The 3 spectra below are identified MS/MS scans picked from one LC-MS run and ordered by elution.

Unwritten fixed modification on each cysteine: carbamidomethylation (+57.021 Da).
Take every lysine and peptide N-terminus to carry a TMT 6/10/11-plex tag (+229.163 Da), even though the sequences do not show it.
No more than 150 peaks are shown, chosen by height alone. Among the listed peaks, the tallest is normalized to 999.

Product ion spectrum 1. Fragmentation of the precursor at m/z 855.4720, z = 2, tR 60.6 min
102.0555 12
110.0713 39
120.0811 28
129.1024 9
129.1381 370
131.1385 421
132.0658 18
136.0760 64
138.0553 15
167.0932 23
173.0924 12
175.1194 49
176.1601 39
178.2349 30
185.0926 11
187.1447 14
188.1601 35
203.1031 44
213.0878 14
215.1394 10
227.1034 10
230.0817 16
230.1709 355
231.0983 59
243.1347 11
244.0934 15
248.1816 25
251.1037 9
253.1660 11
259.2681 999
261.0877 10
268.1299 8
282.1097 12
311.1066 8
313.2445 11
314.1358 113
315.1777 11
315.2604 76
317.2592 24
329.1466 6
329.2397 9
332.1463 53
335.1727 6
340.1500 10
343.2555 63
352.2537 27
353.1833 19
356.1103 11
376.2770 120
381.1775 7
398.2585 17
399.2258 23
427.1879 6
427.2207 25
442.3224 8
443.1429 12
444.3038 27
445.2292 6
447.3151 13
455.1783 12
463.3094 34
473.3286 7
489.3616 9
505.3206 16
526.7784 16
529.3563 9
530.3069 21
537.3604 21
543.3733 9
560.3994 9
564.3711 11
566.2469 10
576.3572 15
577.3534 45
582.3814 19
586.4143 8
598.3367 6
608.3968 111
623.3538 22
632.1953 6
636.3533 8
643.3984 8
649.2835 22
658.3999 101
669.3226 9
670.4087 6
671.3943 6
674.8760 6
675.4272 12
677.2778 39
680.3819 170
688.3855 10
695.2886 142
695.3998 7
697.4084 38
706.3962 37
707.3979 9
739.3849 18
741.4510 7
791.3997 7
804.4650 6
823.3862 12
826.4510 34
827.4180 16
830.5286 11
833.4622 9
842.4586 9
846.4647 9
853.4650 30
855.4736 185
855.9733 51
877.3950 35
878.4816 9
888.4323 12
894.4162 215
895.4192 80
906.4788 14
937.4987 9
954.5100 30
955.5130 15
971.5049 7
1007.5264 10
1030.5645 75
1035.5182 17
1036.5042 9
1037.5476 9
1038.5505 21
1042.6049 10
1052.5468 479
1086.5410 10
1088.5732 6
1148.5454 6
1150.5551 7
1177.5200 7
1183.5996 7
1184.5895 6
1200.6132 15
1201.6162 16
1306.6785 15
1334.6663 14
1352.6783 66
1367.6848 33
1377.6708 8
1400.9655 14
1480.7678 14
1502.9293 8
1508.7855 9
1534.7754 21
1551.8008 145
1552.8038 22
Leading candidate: ITVDPEEVAEK and a sodium ion in place of a proton (+21.982 Da), position not fixed by the fragments (90%)
Species: Bacillus subtilis; Observed mass: 1708.929 Da
Ions assigned: 1052.5468 (y7+) | 131.1385 (reporter) | 129.1381 (reporter) | 230.1709 (whole tag) | 855.4736 (p++) | 376.2770 (y1+) | 658.3999 (b4+) | 315.2604 (a1+) | 343.2555 (b1+) | 855.9733 (p++ isotope) | 677.2778 (internal PE(na)EVAE) | 1367.6848 (y10+) | 444.3038 (b2+) | 1035.5182 (b7+) | 526.7784 (y7++) | 505.3206 (y2+) | 576.3572 (y3+) | 1306.6785 (a10+) | 1334.6663 (b10+) | 906.4788 (b6+) | 102.0555 (Imm-E) | 675.4272 (y4+) | 1007.5264 (a7+) | 543.3733 (b3+) | 878.4816 (a6+) | 846.4647 (p-H2O++) | 1150.5551 (y8-NH3+) | 804.4650 (y5+)

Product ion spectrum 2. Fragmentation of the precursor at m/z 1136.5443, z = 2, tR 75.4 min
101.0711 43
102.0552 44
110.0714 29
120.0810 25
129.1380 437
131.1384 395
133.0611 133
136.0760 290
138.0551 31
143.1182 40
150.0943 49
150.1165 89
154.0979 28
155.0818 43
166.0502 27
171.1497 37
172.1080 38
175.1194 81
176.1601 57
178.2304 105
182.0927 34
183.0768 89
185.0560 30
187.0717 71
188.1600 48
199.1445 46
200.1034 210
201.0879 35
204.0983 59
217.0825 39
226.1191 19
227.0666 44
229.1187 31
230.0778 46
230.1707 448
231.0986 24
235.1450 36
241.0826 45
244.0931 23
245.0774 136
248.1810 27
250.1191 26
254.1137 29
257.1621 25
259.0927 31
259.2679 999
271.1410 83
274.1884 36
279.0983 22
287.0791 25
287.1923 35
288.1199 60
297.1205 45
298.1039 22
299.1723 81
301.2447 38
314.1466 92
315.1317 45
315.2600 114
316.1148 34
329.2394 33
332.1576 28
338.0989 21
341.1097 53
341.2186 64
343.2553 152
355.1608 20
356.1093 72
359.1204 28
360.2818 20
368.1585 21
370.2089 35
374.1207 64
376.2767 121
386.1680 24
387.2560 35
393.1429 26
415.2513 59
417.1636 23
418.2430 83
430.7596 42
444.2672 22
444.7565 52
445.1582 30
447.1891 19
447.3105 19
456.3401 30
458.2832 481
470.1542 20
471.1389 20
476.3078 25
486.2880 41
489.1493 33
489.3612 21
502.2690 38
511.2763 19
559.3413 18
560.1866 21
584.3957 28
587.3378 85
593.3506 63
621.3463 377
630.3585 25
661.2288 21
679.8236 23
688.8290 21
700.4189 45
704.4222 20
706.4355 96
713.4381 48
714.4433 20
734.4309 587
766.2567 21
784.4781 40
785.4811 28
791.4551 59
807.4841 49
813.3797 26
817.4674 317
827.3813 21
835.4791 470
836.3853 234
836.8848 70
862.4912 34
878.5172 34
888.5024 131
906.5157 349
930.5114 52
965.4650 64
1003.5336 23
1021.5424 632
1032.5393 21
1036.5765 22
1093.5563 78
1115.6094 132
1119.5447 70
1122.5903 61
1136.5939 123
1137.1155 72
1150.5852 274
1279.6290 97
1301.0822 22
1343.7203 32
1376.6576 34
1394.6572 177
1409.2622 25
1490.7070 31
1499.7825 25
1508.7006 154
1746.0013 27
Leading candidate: IDYLTADEEDNYVVAQAN (99%)
Species: Bacillus subtilis; Observed mass: 2271.074 Da; Cleavage: one end was not made by the enzyme
Ions assigned: 1021.5424 (b7+) | 734.4309 (b4+) | 458.2832 (b2+) | 835.4791 (b5+) | 230.1707 (whole tag) | 129.1380 (reporter) | 131.1384 (reporter) | 621.3463 (b3+) | 906.5157 (b6+) | 817.4674 (b5-H2O+) | 136.0760 (Imm-Y) | 1150.5852 (b8+) | 200.1034 (internal AQ) | 1394.6572 (b10+) | 1508.7006 (b11+) | 343.2553 (b1+) | 245.0774 (internal DE) | 133.0611 (y1+) | 888.5024 (b6-H2O+) | 315.2600 (a1+) | 1279.6290 (b9+) | 706.4355 (a4+) | 314.1466 (y3-H2O+) | 271.1410 (internal AQA) | 299.1723 (internal VAQ) | 356.1093 (internal DEE-H2O) | 187.0717 (y2-NH3+) | 374.1207 (internal DEE) | 593.3506 (a3+) | 1122.5903 (a8+) | 288.1199 (internal TAD) | 204.0983 (y2+) | 341.1097 (internal EDN-H2O) | 807.4841 (a5+) | 199.1445 (internal VV) | 230.0778 (internal DN) | 241.0826 (internal EE-H2O) | 315.1317 (y3-NH3+) | 227.0666 (internal DE-H2O) | 102.0552 (Imm-E) | 101.0711 (Imm-Q) | 217.0825 (internal DE-CO) | 172.1080 (internal AQ-CO) | 502.2690 (y5+) | 171.1497 (internal VV-CO) | 370.2089 (internal VAQA) | 878.5172 (a6+) | 1376.6576 (b10-H2O+) | 316.1148 (internal ADE) | 489.1493 (internal DEED) | 259.0927 (internal EE) | 445.1582 (internal ADEE) | 332.1576 (y3+) | 359.1204 (internal EDN) | 393.1429 (internal DNY) | 231.0986 (internal EE-CO) | 386.1680 (y4-NH3+) | 1003.5336 (b7-H2O+) | 417.1636 (internal TADE) | 279.0983 (internal DY) | 298.1039 (internal ADE-H2O)

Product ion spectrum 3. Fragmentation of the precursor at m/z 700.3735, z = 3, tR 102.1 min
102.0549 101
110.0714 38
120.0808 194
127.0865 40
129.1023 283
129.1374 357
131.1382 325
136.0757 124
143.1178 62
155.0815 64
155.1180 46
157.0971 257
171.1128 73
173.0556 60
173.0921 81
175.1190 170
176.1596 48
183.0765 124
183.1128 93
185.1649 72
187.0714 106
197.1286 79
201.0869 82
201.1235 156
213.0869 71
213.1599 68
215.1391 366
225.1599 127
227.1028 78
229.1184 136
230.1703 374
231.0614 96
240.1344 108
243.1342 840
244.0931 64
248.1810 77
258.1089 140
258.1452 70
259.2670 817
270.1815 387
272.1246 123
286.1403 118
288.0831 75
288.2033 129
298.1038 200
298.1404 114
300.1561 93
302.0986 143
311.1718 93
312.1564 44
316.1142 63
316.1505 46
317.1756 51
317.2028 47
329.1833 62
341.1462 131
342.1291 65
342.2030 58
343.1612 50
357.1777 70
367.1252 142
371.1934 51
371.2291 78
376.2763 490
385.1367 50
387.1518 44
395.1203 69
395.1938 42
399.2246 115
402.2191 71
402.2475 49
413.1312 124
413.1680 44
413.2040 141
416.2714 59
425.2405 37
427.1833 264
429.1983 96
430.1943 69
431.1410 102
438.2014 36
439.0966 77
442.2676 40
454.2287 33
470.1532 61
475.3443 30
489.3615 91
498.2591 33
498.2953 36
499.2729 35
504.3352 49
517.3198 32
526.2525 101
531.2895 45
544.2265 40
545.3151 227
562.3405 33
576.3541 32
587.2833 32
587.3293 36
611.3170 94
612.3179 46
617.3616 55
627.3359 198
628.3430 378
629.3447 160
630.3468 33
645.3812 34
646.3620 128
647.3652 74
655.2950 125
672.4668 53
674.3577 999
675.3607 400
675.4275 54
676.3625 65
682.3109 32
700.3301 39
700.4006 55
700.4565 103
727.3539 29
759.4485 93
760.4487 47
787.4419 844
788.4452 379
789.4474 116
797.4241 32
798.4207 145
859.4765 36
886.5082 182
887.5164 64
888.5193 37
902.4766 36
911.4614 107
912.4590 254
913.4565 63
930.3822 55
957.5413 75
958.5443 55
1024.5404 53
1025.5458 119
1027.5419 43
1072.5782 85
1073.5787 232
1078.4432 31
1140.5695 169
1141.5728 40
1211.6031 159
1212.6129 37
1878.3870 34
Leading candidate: SVEELVADLN(deam)AVPENIR with an M+1 precursor (90%)
Species: Bacillus subtilis; Observed mass: 2098.099 Da (M+1 peak)
Ions assigned: 674.3577 (b4+) | 787.4419 (b5+) | 675.3607 (b4+ isotope) | 788.4452 (b5+ isotope) | 628.3430 (y5+) | 230.1703 (whole tag) | 129.1374 (reporter) | 131.1382 (reporter) | 1073.5787 (b8+ isotope) | 545.3151 (b3+) | 886.5082 (b6+) | 175.1190 (y1+) | 629.3447 (y5+ isotope) | 341.1462 (internal PEN) | 288.2033 (y2+) | 646.3620 (a4+) | 286.1403 (internal VAD) | 789.4474 (b5+ 2nd isotope) | 399.2246 (internal LVAD) | 102.0549 (Imm-E) | 611.3170 (y5-NH3+) | 759.4485 (a5+) | 300.1561 (internal ADL) | 1072.5782 (b8+) | 957.5413 (b7+) | 647.3652 (a4+ isotope) | 357.1777 (internal ENI) | 676.3625 (b4+ 2nd isotope) | 887.5164 (b6+ isotope) | 416.2714 (b2+) | 342.2030 (internal ELV) | 958.5443 (b7+ isotope) | 402.2475 (y3+) | 317.2028 (b1+) | 760.4487 (a5+ isotope) | 612.3179 (y5-NH3+ isotope) | 531.2895 (y4+) | 888.5193 (b6+ 2nd isotope) | 454.2287 (internal PENI) | 630.3468 (y5+ 2nd isotope) | 517.3198 (a3+)

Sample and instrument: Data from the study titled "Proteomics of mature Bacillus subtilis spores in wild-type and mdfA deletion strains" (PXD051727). The sample was taken from Bacillus subtilis PY79. The study asks how metabolic differentiation during sporulation, which depends on the mdfA (yjbA) gene, affects the proteome of mature Bacillus subtilis spores. Wild-type and mdfA deletion spores were labelled with two TMT10plex tags (129C and 130N), combined, and split into eight high-pH reversed-phase fractions. Sample conditions: strain: PY79; material: mature spores; extract: high pH reversed-phase peptide fraction; fraction: 1. Proteolytic enzyme: trypsin. MS instrument: Orbitrap Fusion.